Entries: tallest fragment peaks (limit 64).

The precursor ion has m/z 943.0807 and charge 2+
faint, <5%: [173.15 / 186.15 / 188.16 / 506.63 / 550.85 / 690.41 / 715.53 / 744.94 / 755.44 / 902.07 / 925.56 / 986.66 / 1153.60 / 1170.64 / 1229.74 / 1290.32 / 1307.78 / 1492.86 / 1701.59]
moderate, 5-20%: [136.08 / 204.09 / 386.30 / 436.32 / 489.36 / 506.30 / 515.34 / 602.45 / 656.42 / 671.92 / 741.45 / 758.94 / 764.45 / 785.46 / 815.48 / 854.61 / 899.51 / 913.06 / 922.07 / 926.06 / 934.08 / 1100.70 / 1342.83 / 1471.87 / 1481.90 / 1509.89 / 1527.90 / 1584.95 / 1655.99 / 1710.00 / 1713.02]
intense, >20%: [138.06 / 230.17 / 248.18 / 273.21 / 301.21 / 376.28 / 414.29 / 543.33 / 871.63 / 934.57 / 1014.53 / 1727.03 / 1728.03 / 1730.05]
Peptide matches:
- [TMT6plex]-ALELENDRLLLK[TMT6plex]: almost certain
Modified residues: a TMT 6/10/11-plex tag on the N-terminus and a TMT 6/10/11-plex tag on K12
Elemental formula: C79[13C]8H151N19[15N]2O24
Calculated monoisotopic mass: 1884.1450 Da
Share of listed intensity explained: 59%
Protein: Lamin-B2 (LMNB2, Q03252)
Residues: 66-77
Species: Homo sapiens
Observed mass: 1884.147 Da
Peak assignments:
230.17: whole tag
273.21: a1
301.21: b1
376.28: y1
386.30: a2
414.29: b2
489.36: y2
515.34: a3
543.33: b3
550.85: y7^2
602.45: y3
656.42: b4
671.92: y9^2
715.53: y4
755.44: b11^2
785.46: b5
854.61: y5-17
871.63: y5
899.51: b6
934.08: precursor-18^2
934.57: precursor-17^2
986.66: y6
1014.53: b7
1100.70: y7
1153.60: b8-17
1170.64: b8
1229.74: y8
1342.83: y9
1471.87: y10
1481.90: a11
1492.86: b11-17
1509.89: b11
1584.95: y11

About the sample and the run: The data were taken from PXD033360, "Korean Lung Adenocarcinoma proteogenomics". The sample is from Homo sapiens. Recorded for this sample: material: lung tissue; clinical group: never-smoker lung adenocarcinoma without EGFR or ALK alteration; extract: tryptic peptides, high-pH reversed-phase fraction, global proteome; fraction: 23. Proteins were subjected to digestion with trypsin. How were the spectra acquired? On Q Exactive, using HCD.